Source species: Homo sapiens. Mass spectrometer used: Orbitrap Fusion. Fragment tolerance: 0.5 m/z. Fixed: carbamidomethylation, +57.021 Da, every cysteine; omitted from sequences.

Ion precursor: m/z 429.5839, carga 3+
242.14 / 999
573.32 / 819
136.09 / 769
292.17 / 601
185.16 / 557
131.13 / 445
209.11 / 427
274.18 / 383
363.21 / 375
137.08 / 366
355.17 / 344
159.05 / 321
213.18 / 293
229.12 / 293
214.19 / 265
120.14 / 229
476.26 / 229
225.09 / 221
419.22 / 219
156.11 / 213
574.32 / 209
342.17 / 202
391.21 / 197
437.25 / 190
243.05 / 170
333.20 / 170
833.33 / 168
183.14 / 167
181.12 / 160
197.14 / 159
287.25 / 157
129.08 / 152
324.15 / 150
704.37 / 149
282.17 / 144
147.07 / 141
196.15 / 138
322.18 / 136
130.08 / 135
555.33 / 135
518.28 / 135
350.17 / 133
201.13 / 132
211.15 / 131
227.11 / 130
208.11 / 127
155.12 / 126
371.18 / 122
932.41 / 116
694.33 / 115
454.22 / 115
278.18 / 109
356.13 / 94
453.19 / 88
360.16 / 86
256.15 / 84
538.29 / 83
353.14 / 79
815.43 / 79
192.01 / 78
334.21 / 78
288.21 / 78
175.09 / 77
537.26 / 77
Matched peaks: y1 +K(+8) (155.12); y2 +H (292.17); y3 +A (363.21); y4 +L (476.26); y5 +P (573.32); y5 2+ (287.25); y5 3+ (192.01); y6 +M (704.37); y6 2+ (353.14); y7 +E (833.33); y8 +V (932.41); b2 +LQ (242.14); b3 +I (355.17); y2-H2O (274.18); y7-H2O (815.43); b2-NH3 (225.09); b4-NH3 (437.25); b3 isotope (356.13); y5 isotope (574.32)
Sequences that fit:
1) LQIVEMPLAHK(+8): 99%
Modifications: a heavy SILAC label on K11; Formula: C52[13C]6H99N13[15N]2O15S; Mass error: -0.7 ppm; Explained intensity: 39%; From protein: Serpin H1 (SERPINH1, P50454); Residues: 253-263; Organism: Homo sapiens; Order not shown by the fragments: L1-Q2